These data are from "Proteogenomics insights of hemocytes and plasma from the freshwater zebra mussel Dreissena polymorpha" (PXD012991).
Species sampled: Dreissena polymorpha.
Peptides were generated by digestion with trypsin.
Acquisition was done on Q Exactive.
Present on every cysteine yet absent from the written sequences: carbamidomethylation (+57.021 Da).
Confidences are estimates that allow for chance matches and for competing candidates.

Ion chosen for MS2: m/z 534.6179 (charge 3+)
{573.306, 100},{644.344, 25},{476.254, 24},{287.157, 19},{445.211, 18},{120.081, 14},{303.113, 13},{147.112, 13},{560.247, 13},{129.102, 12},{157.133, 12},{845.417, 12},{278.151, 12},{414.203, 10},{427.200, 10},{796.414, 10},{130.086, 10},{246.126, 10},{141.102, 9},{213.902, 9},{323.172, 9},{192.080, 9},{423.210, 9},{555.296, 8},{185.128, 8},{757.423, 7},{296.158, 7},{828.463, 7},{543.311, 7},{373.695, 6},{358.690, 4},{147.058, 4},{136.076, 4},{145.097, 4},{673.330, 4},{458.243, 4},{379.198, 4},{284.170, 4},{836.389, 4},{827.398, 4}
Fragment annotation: 573.306: y5; 644.344: y6; 476.254: y4; 287.157: y5^2+; 303.113: b2; 147.112: y1; 560.247: b4; 129.102: y1-H2O; 157.133: internal-AL-CO; 845.417: b7; 278.151: y2; 414.203: b7-H2O^2+; 427.200: internal-PPTM; 130.086: y1-NH3; 423.210: b7^2+; 555.296: y5-H2O; 185.128: internal-AL; 757.423: y7; 296.158: internal-PPT; 828.463: y8; 147.058: a1; 673.330: b5; 458.243: y4-H2O; 379.198: y3; 827.398: b7-H2O
Proposed sequence: (carb)-MQKEITALAPPTMK, 0.80; MQK(carb)EITALAPPTMK, 0.05
Same sequence; the site is what is uncertain.
Observed mass: 1600.832 Da